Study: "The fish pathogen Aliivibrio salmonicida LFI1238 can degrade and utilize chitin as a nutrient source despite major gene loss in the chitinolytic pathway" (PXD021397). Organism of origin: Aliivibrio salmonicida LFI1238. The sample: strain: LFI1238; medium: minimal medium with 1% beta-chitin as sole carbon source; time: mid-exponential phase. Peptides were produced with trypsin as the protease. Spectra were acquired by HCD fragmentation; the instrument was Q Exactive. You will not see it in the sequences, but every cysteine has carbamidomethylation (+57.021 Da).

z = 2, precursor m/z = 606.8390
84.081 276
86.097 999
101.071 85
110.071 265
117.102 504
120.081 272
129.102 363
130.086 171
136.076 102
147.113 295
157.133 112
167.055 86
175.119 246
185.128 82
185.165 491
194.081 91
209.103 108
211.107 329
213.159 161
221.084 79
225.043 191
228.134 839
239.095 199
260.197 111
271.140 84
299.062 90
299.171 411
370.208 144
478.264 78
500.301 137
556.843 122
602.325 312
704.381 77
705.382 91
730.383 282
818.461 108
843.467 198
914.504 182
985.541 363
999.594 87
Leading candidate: VQAAIQGEQLR
Posterior probability: 0.99
Modifications: none | Chemical formula: C51H89N17O17 | Precursor mass error: +1.0 ppm | Backbone bonds with an ion: 6 of 10 | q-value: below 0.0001 | Protein: Nucleotide-binding protein VSAL_I1728 (VSAL_I1728, B6EN03) | Protein's organism: Aliivibrio salmonicida | Measured neutral mass: 1211.663 Da | Residues the ladder does not order: V1-Q2, G7-L10
Fragment ions: 86.097 is imm(L/I); 101.071 is imm(Q); 157.133 is internal AI-CO; 175.119 is y1; 185.128 is internal AI; 211.107 is b2-NH3; 228.134 is b2; 271.140 is internal QAA; 299.171 is b3; 370.208 is b4; 602.325 is y5; 730.383 is y6; 843.467 is y7; 914.504 is y8; 985.541 is y9